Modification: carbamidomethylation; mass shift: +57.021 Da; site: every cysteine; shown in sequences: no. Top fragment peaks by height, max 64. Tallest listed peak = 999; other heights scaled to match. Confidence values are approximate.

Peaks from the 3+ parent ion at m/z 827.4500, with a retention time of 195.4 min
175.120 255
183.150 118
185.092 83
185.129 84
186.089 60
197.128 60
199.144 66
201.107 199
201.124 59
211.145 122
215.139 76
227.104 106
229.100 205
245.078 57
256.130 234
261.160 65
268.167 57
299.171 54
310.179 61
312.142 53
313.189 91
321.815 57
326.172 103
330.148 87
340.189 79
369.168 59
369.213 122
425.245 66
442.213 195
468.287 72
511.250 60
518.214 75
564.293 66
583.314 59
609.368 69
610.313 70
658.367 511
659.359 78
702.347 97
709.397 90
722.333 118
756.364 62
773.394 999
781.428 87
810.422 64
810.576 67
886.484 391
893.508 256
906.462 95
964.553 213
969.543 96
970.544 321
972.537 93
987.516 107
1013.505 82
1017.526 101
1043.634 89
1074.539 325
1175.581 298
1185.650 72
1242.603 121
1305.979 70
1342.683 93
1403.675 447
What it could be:
1. IAPEVVGQVAIPMTGMIN(+0.98)GNQAIR | 0.90
Modifications: deamidation on N18 | Chemical formula: C107H182N30O33S2 | Precursor error: +14.3 ppm | Cleavages seen: 12 of 23 | Protein match: Bcl-2-like protein 15 (BCL2L15, Q5TBC7) | Location: 126-149 | Neutral mass: 2479.328 Da
Peak assignments: 773.394 [y7]; 658.367 [y6]; 1403.675 [y13]; 886.484 [y8]; 1074.539 [y10]; 1175.581 [y11]; 893.508 [b9]; 175.120 [y1]; 964.553 [b10]; 229.100 [internal PM]; 201.107 [internal PM-CO]; 211.145 [internal IP]; 183.150 [internal IP-CO]; 227.104 [internal PE]; 326.172 [internal PEV]; 1017.526 [y9]; 702.347 [y13++]; 313.189 [internal QAI]; 330.148 [internal PMT]; 185.129 [b2]; 518.214 [internal PMTGM]; 609.368 [b6]; 425.245 [internal PEVV]; 199.144 [internal VV]; 756.364 [y7-NH3]; 186.089 [internal GQ]; 299.171 [internal QVA]

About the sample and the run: Sample: Homo sapiens. Sample details: material: colon mucosa biopsy (sigmoid); clinical group: healthy control; method: nanoLC C18, Q Exactive Plus, positive DDA, label-free. The fragments were produced by HCD.